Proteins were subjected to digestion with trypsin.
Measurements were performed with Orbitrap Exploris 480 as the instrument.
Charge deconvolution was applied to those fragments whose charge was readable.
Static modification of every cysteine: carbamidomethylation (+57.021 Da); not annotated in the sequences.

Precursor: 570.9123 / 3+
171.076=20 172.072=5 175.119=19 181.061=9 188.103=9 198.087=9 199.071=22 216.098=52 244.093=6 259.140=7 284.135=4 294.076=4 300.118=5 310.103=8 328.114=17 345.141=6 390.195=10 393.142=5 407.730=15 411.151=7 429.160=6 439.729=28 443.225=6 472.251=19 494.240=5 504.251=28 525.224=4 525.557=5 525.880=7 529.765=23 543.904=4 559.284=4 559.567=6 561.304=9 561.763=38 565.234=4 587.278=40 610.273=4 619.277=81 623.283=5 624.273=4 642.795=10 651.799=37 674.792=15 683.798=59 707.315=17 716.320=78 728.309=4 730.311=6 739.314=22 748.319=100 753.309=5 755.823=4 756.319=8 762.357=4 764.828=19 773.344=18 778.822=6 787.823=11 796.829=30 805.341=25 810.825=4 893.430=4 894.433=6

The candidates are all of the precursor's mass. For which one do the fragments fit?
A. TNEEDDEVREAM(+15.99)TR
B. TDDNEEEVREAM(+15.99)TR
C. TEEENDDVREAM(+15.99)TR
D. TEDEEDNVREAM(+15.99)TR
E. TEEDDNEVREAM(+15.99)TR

The answer is TNEEDDEVREAM(+15.99)TR, option A.

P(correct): 99%
Peak annotations:
m/z 175.12: y1
m/z 188.10: a2
m/z 198.09: b2-H2O
m/z 199.07: b2-NH3
m/z 216.10: b2
m/z 244.09: internal-NE
m/z 259.14: y2-NH3
m/z 328.11: b3-NH3
m/z 345.14: b3
m/z 390.20: y6²⁺
m/z 407.73: y7-CH4SO²⁺
m/z 439.73: y7²⁺
m/z 472.25: y8-CH4SO²⁺
m/z 494.24: y4
m/z 504.25: y8²⁺
m/z 529.77: y9-CH4SO²⁺
m/z 559.28: y5-CH4SO
m/z 561.76: y9²⁺
m/z 565.23: parent-NH3³⁺
m/z 587.28: y10-CH4SO²⁺
m/z 610.27: y10-H2O²⁺
m/z 619.28: y10²⁺
m/z 623.28: y5
m/z 651.80: y11-CH4SO²⁺
m/z 674.79: y11-H2O²⁺
m/z 683.80: y11²⁺
m/z 716.32: y12-CH4SO²⁺
m/z 739.31: y12-H2O²⁺
m/z 748.32: y12²⁺
m/z 762.36: y6-NH3
m/z 773.34: y13-CH4SO²⁺
m/z 796.83: y13-NH3²⁺
m/z 805.34: y13²⁺